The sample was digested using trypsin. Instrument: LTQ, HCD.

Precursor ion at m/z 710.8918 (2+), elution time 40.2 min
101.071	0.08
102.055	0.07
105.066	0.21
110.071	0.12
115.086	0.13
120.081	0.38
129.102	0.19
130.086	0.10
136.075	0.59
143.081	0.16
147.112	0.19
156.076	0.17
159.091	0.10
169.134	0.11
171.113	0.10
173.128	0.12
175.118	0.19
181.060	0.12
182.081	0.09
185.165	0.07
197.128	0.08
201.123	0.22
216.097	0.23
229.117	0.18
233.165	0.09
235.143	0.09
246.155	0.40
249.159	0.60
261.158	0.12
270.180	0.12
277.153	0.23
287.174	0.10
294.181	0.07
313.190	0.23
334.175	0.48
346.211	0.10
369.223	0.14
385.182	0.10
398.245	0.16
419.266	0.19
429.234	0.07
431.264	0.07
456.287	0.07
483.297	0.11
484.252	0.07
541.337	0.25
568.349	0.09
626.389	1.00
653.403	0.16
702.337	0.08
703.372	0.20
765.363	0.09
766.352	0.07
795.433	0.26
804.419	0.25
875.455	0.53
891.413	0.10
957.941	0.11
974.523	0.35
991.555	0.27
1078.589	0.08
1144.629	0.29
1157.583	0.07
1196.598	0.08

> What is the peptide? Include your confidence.
#1 YIGLVATGITADAR | 99%

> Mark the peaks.
136.075 immonium Y, 175.118 y1, 246.155 y2, 249.159 a2, 270.180 int. GLV, 277.153 b2, 334.175 b3, 703.372 y7, 804.419 y8, 875.455 y9, 974.523 y10, 1144.629 y12

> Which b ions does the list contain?
b2 and b3.

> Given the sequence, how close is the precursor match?
m/z calculated: 710.8934. Resulting error: -2.2 ppm.